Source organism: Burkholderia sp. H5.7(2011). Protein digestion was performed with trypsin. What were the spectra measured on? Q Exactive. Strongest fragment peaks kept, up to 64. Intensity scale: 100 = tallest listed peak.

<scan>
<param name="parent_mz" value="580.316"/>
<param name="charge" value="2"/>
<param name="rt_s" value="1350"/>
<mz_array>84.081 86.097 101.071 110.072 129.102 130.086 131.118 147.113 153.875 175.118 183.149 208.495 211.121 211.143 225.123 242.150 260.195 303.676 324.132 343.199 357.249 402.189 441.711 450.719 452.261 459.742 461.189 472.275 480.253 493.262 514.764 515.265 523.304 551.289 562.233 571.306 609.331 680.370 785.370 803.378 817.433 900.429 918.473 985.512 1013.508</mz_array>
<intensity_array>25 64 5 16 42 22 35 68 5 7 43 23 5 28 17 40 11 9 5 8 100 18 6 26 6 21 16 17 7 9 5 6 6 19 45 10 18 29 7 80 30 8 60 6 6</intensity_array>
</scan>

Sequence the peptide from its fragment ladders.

With m/z 580.316 and charge 2+, the precursor has a neutral mass of 1158.617 Da.

The y series goes from the C-terminus, and its starting value is water plus a proton (19.018):
y1 147.113: +128.095 = K
y2 260.195: +113.082 = L/I
y3 357.249: +97.054 = P
y4 472.275: +115.026 = D
y5 609.331: +137.056 = H
y6 680.370: +71.039 = A
y7 817.433: +137.063 = H
y8 918.473: +101.040 = T
Beyond the last y ion, up to the whole peptide (MH+): 241.15 = maybe L/I + Q; order not shown

With a proton (1.007) as the starting point, the b ladder from the N-terminus reads:
b2 242.150: +241.143 = maybe L/I + Q; order not shown
b3 343.199: +101.049 = T
b4 480.253: +137.054 = H
b5 551.289: +71.036 = A
b7 803.378: +252.089 = maybe D + H; order not shown
b8 900.429: +97.051 = P
b9 1013.508: +113.079 = L/I
Subtract the last b ion from the whole peptide (MH+, less water): 128.11 = K

From these steps alone: <241.143>THAHDPLK. Read L as L or I.

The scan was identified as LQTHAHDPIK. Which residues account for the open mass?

The gap of 241.143 is LQ, calculated 241.143.
Total: 1158.615 Da calculated, 1158.617 Da from the precursor.

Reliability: high, 99%
Labelled peaks:
147.11: y1
260.20: y2
357.25: y3
472.28: y4
609.33: y5
680.37: y6
817.43: y7
918.47: y8
459.74: y8(2+)
242.15: b2
343.20: b3
480.25: b4
551.29: b5
803.38: b7
402.19: b7(2+)
900.43: b8
450.72: b8(2+)
1013.51: b9
129.10: y1-18
130.09: y1-17
514.76: y9-18(2+)
515.27: y9-17(2+)
225.12: b2-17
785.37: b7-18
441.71: b8-18(2+)
452.26: a4
985.51: a9
571.31: precursor-18(2+)
183.15: int. PI-28
211.14: int. PI
324.13: int. AHD
461.19: int. HAHD
84.08: K-17 immonium
86.10: L/I immonium
101.07: Q immonium
110.07: H immonium